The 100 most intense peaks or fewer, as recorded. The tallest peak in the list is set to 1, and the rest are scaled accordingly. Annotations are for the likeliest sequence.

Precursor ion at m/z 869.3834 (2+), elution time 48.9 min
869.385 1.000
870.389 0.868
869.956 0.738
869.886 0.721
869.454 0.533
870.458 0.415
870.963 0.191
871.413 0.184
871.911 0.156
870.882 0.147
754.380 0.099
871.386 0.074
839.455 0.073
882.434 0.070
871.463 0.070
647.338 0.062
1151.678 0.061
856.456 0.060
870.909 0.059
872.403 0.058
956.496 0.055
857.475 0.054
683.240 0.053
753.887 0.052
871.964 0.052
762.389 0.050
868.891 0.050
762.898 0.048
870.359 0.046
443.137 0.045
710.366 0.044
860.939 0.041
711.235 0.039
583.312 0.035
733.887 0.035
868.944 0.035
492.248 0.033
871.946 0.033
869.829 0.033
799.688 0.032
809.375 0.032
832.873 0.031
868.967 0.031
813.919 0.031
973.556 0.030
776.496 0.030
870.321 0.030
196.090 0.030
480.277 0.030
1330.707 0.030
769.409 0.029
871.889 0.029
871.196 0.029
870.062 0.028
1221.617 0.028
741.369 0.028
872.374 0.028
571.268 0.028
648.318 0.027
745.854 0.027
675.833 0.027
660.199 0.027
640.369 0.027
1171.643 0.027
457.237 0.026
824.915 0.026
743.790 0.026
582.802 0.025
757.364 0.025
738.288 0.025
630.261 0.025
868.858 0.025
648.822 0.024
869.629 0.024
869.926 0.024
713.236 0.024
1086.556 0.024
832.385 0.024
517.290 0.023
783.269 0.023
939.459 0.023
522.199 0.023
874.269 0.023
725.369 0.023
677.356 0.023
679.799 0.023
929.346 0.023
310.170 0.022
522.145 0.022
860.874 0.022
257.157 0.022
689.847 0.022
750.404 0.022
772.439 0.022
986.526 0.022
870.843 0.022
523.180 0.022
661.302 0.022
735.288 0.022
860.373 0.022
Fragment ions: y2 310.170, b4 443.137, y4 480.277, y10^2+ 582.802, y11^2+ 648.318, y11^2+ 13C 648.822, a6 683.240, y6 710.366, b6 711.235, p-H2O^2+ 860.373, p-H2O^2+ 13C 860.874, p^2+ 869.385, b8 929.346, y8-NH3 939.459, y8 956.496
Putative peptide: (-17.03)-QSEDMHAFVTEVAYK, high
Mods: cyclisation to pyroglutamate on the N-terminus
Matched intensity: 18%
Backbone bonds with an ion: 8 of 14
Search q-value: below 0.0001
Precursor neutral mass: 1736.752 Da
Order not fixed by the main ion series: Q1-D4, T10-E11, V12-A13, Y14-K15

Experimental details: Conditions of this sample: organism: Macaca fascicularis; material: sperm. Cleavage enzyme: trypsin. Acquired on timsTOF Pro.